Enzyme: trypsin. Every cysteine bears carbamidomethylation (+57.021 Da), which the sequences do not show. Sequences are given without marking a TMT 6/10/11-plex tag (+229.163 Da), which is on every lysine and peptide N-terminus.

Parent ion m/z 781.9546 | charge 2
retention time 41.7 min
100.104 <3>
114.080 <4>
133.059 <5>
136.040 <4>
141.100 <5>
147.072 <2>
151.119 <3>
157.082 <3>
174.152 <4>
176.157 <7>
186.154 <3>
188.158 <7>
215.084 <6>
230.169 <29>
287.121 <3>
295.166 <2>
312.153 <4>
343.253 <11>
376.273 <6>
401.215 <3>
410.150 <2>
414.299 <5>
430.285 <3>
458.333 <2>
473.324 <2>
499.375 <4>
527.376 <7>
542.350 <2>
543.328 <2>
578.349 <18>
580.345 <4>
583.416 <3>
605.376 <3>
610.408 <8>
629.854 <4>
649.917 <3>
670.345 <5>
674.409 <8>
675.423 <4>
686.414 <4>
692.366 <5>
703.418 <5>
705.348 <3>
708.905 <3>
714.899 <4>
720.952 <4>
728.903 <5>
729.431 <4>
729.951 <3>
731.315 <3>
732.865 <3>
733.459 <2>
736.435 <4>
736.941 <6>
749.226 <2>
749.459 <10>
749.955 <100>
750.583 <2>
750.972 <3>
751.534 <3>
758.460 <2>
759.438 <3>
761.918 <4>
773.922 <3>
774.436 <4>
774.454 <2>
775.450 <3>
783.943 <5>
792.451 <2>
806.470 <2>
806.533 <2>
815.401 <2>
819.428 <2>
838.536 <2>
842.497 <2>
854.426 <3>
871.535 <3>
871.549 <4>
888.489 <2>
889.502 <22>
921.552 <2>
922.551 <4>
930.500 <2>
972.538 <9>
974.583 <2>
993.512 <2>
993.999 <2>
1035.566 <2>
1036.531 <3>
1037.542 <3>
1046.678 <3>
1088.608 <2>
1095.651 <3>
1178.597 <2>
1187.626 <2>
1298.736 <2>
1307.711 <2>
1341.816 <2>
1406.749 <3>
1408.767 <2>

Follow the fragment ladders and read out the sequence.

The precursor's neutral mass is 1561.895 Da, given m/z 781.9546 and charge 2+.

y series | from C-terminus | start H2O + H+ (19.018):
y1 376.273: +357.255 = K(+229.16)
y3 578.349: +202.076 = a gap that may be A + M, or D + S, or T + T (this step gives no order)
y5 792.451: +214.102 = a gap that may be D + V (this step gives no order)
y6 889.502: +97.051 = P
y7 1036.531: +147.029 = M(+15.99)
Difference between MH+ and the last y ion: 526.37 = an unresolved gap

b ions read from the N-terminal end; the starting point is a proton (1.007):
b1 343.253: +342.246 = L/I with the terminal +229.16
b2 414.299: +71.046 = A
b3 527.376: +113.077 = L/I
b4 674.409: +147.033 = M(+15.99)
b? 1187.626: +513.217 = an unresolved gap
From: last b ion; to: whole peptide (MH+ - H2O); difference: 357.27 = K(+229.16)

From these steps alone: LALM[Oxidation]P[gap 214.102][gap 202.076]K. Read L as L or I.

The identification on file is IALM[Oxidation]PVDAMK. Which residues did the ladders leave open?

VD weighs 214.095, for the gap of 214.102.
AM weighs 202.078, for the gap of 202.076.
Peptide mass: 1561.898 Da (calculated).

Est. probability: 99%
Fragment assignments: y1 at 376.27 | y3 at 578.35 | y5 at 792.45 | y6 at 889.50 | y7 at 1036.53 | b1 at 343.25 | b2 at 414.30 | b3 at 527.38 | b4 at 674.41 | b9 at 1187.63 | y5-H2O at 774.44 | y7-CH4SO at 972.54 | b4-CH4SO at 610.41 | b6-CH4SO at 806.53 | a3 at 499.38 | p-CH4SO^2 at 749.96 | cleaved tag at 230.17 | y7 iso1 at 1037.54